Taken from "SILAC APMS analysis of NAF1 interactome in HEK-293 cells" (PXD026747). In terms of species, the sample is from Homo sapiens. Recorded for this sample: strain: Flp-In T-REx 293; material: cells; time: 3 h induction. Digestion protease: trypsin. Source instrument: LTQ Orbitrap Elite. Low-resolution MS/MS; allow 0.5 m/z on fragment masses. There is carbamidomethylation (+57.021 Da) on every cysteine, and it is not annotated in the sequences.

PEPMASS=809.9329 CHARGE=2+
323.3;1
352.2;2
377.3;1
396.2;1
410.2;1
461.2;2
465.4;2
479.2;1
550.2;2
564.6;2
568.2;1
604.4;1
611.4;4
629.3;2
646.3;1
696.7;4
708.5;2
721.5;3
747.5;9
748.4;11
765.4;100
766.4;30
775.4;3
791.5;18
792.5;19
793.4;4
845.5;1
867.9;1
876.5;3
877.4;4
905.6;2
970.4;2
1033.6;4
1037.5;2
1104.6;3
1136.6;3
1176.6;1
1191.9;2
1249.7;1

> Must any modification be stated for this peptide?
Yes, specifically a SILAC label on K15.

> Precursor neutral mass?
1617.851 Da, from (m/z − 1.00728) × 2.

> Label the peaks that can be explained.
792.5 = y7, 905.6 = y8 +I, 1033.6 = y9 +Q, 1104.6 = y10 +A, 775.4 = y7-17, 1037.5 = b10-18, 1136.6 = b11-18, 1249.7 = b12-18, 793.4 = y7+i

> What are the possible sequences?
EPNSSAQIDIVISNK[Label:2H(4)]
How sure: 99%
Other possibilities: none

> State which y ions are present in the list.
y7, y8, y9 and y10.

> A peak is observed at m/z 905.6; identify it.
The ion at m/z 905.6 is y8, corresponding to the last 8 residues (IDIVISNK), charge 1+.

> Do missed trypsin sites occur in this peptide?
There are none.